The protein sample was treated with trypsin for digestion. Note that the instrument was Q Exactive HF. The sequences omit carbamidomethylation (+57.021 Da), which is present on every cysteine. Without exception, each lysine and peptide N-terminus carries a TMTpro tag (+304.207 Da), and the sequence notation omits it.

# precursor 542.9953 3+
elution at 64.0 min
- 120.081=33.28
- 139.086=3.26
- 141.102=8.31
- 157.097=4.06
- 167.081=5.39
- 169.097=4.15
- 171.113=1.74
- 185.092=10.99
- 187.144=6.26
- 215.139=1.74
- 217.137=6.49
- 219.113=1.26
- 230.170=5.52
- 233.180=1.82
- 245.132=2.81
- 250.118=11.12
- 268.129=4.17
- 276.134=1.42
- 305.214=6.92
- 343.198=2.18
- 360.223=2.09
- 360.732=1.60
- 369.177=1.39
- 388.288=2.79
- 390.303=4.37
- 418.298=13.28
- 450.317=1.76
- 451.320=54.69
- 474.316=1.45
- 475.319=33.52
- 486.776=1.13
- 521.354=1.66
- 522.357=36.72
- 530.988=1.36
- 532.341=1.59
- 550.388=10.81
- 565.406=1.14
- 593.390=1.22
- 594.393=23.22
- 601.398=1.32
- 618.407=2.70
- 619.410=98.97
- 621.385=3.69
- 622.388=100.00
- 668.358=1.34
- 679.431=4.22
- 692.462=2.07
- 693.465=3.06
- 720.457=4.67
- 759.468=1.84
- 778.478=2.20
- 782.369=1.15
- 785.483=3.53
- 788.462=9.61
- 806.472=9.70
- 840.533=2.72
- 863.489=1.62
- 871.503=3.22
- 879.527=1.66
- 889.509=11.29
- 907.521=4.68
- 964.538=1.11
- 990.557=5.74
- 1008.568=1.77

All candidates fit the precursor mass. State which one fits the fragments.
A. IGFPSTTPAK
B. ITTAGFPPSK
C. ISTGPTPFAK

Final answer: A, IGFPSTTPAK. Ion types: b and y; matched: 11 for A, 3 for B and 3 for C.

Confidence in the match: firm
Matched peaks: 120.081 = imm(F) | 141.102 = int(PA-CO) | 157.097 = int(PS-CO) | 167.081 = int(PS-H2O) | 169.097 = int(PA) | 185.092 = int(PS) | 305.214 = cleaved tag | 360.732 = y4^2+ | 390.303 = a1 | 418.298 = b1 | 451.320 = y1 | 475.319 = b2 | 522.357 = y2 | 594.393 = a3 | 601.398 = y3-H2O | 619.410 = y3 | 622.388 = b3 | 720.457 = y4 | 778.478 = a5 | 788.462 = b5-H2O | 806.472 = b5 | 879.527 = a6 | 889.509 = b6-H2O | 907.521 = b6 | 990.557 = b7-H2O | 1008.568 = b7